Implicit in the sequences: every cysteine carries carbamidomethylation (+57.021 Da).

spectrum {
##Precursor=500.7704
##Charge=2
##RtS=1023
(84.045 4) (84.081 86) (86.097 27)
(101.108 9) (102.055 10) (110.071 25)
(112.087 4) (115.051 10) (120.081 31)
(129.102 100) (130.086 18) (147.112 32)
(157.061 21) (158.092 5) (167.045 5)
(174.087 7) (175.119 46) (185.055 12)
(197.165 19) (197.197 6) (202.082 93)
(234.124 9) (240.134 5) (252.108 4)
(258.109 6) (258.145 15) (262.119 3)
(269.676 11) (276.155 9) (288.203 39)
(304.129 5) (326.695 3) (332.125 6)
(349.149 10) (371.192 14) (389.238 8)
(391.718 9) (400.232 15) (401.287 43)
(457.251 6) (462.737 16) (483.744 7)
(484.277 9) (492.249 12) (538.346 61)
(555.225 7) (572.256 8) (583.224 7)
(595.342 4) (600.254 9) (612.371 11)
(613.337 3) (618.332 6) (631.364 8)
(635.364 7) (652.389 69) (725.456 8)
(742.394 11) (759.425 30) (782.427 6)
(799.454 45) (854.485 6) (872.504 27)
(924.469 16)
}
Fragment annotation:
86.097: imm(L/I)
110.071: imm(H)
112.087: imm(R-NH3)
120.081: imm(F)
158.092: y1-NH3
174.087: a2
175.119: y1
185.055: b2-NH3
202.082: b2
234.124: int(NF-CO)
252.108: int(NH)
262.119: int(NF)
269.676: y4++
288.203: y2
326.695: y5++
332.125: b3-NH3
349.149: b3
391.718: y6-NH3++
400.232: y6++
401.287: y3
457.251: y7++
538.346: y4
572.256: a5
583.224: b5-NH3
600.254: b5
635.364: y5-NH3
652.389: y5
782.427: y6-NH3
799.454: y6
Assignment: SNFNHILR 99%
Modified residues: none
Theoretical neutral mass: 999.5250 Da
Share of listed intensity explained: 52%
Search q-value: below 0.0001
Source protein: 40S ribosomal protein S18 (SMACR_01909, A0A8S8ZZK7)
Protein positions: 9-16
Species: Sordaria macrospora
Observed mass: 999.526 Da
Residues the ladder does not order: none
Another precursor seems to contribute: KIQELLEK/2 at m/z 500.80, with y1 147.112, y2 276.155, y3 389.238, b5 612.371, y5 631.364, b6 725.456, y6 759.425, y7 872.504

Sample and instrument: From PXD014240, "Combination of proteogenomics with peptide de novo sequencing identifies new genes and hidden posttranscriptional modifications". The sample material stems from Sordaria macrospora. Sample conditions: strain: R19027 (wild type); genotype: wild type; genome: PRJNA391581; material: mycelium; time: 7 days; medium: BMM liquid medium; method: trypsin digestion, pH 8. The sample was digested using trypsin.